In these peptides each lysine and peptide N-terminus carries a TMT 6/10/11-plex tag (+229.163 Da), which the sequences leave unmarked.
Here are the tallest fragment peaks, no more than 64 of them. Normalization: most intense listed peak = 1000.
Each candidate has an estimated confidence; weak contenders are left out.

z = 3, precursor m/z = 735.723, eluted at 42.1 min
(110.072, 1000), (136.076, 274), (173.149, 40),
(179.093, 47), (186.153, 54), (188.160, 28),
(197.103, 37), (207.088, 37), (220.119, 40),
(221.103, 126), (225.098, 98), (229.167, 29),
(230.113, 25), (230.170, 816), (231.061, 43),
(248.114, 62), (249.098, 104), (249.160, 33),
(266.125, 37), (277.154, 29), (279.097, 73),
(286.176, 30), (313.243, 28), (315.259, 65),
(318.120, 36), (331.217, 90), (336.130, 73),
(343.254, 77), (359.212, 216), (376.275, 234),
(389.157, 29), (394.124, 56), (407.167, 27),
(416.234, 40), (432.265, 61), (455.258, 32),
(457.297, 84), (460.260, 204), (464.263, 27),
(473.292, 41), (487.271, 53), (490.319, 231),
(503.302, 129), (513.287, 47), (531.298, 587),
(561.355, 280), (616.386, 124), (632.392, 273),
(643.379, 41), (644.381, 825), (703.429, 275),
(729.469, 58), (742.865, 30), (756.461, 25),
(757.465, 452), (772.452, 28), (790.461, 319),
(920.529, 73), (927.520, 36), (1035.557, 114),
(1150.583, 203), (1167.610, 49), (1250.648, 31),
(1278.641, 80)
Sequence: ETALLYDDQHSAAANK
Reliability: 99%
Other contenders: none
Modified residues: only the fixed ones
Calculated mass: 2204.1479 Da
Intensity explained: 87%
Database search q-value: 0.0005
Measured neutral mass: 2204.147 Da
Stretches of unproven order: none
Peak identities:
| m/z | ion |
|---|---|
| 110.07 | imm(H) |
| 136.08 | imm(Y) |
| 197.10 | int(HS-CO) |
| 207.09 | int(HS-H2O) |
| 225.10 | int(HS) |
| 230.11 | int(SAA) |
| 230.17 | intact tag |
| 231.06 | int(DD) |
| 249.16 | int(LY-CO) |
| 266.13 | int(QH) |
| 277.15 | int(LY) |
| 279.10 | int(YD) |
| 286.18 | int(TAL) |
| 331.22 | a1 |
| 359.21 | b1 |
| 376.28 | y1 |
| 394.12 | int(YDD) |
| 432.27 | a2 |
| 455.26 | y7-H2O 2+ |
| 460.26 | b2 |
| 464.26 | y7 2+ |
| 473.29 | y2-NH3 |
| 490.32 | y2 |
| 503.30 | a3 |
| 513.29 | b3-H2O |
| 531.30 | b3 |
| 561.36 | y3 |
| 616.39 | a4 |
| 632.39 | y4 |
| 644.38 | b4 |
| 703.43 | y5 |
| 729.47 | a5 |
| 742.87 | b11-H2O 2+ |
| 757.47 | b5 |
| 772.45 | y6-H2O |
| 790.46 | y6 |
| 920.53 | b6 |
| 927.52 | y7 |
| 1035.56 | b7 |
| 1150.58 | b8 |
| 1250.65 | a9 |
| 1278.64 | b9 |

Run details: The sample was sourced from Lathyrus oleraceus subsp. oleraceus. Experimental condition: material: seed protein isolate. Proteolysis was carried out with trypsin. Fragmentation was carried out by HCD, with Q Exactive as the instrument.